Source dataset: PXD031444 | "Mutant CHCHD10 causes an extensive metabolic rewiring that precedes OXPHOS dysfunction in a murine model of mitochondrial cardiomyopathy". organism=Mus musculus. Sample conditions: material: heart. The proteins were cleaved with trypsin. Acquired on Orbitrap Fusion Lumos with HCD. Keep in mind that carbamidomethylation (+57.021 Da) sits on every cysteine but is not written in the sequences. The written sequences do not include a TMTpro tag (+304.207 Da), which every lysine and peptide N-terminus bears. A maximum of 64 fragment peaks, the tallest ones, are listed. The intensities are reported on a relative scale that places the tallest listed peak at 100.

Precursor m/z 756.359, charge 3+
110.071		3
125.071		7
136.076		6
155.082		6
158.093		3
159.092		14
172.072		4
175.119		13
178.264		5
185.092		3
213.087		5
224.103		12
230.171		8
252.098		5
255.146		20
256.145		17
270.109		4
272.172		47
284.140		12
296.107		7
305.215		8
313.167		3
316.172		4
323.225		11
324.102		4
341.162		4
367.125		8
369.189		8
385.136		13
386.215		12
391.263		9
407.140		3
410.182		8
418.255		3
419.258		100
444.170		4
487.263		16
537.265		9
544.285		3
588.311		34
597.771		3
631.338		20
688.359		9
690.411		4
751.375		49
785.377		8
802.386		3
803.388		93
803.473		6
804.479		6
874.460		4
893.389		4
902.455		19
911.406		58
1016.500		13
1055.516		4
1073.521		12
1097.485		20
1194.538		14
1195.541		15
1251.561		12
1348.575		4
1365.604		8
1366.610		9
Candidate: NPDGDVNGPWCYTTNPR (prob. 0.99)
PTMs: only the fixed ones
Formula: C91[13C]7H144N26[15N]2O32S
Explained intensity: 87%
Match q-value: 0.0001
From protein: Plasminogen (Plg, P20918)
Precursor neutral mass: 2266.055 Da
Residues whose order the peaks leave open: P2-D3
Annotated peaks: Y immonium = 136.076, internal GP = 155.082, y1-NH3+ = 158.093, W immonium = 159.092, internal NG = 172.072, y1+ = 175.119, internal PD-CO = 185.092, internal PD = 213.087, y2-NH3+ = 255.146, internal PW-CO = 256.145, internal PDG = 270.109, y2+ = 272.172, internal PW = 284.140, internal CY-CO = 296.107, intact tag = 305.215, internal CY = 324.102, internal GPW = 341.162, y3-NH3+ = 369.189, internal PDGD = 385.136, y3+ = 386.215, a1+ = 391.263, b1+ = 419.258, internal PWC = 444.170, y4+ = 487.263, y5+ = 588.311, y9++ = 597.771, b3+ = 631.338, b4+ = 688.359, y6+ = 751.375, b5-H2O+ = 785.377, b5+ = 803.388, a6+ = 874.460, y7-H2O+ = 893.389, b6+ = 902.455, y7+ = 911.406, b7+ = 1016.500, b8-H2O+ = 1055.516, b8+ = 1073.521, y8+ = 1097.485, y9+ = 1194.538, y9+ M+1 = 1195.541, y10+ = 1251.561, y11-NH3+ = 1348.575, y11+ = 1365.604, y11+ M+1 = 1366.610